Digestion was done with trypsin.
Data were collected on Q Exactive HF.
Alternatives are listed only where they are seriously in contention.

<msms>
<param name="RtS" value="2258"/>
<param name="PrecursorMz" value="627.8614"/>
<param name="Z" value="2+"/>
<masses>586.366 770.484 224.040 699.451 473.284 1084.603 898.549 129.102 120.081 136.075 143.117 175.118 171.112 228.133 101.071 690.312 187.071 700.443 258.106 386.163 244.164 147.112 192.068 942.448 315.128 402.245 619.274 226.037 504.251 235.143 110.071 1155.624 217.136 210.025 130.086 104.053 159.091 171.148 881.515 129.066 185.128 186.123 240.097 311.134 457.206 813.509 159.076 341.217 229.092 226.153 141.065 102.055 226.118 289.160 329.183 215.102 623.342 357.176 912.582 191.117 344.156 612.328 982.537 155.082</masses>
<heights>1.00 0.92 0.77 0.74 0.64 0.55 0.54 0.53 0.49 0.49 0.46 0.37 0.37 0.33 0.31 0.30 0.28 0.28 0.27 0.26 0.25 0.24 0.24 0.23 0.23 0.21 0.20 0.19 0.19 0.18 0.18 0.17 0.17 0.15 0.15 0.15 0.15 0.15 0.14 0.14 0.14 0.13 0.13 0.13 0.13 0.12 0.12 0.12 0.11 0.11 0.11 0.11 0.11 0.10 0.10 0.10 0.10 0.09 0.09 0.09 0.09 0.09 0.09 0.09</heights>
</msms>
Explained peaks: 175.118 is y1 | 289.160 is y2 | 402.245 is y3 | 473.284 is y4 | 586.366 is y5 | 699.451 is y6 | 770.484 is y7 | 898.549 is y8 | 1084.603 is y10 | 171.112 is b2 | 228.133 is b3 | 357.176 is b4 | 881.515 is y8-NH3 | 143.117 is a2 | 329.183 is a4 | 129.066 is int(AG) | 159.076 is int(GE-CO) | 185.128 is int(AI) | 187.071 is int(GE) | 240.097 is int(EQ-H2O) | 258.106 is int(EQ) | 315.128 is int(GEQ) | 386.163 is int(AGEQ) | 101.071 is immonium Q | 102.055 is immonium E
Rank 1: VAGEQAILALNR (0.99)
Elemental formula: C54H95N17O17; Calculated monoisotopic mass: 1253.7092 Da; Matched intensity: 53%; Cleavages seen: 10 of 11; Measured neutral mass: 1253.708 Da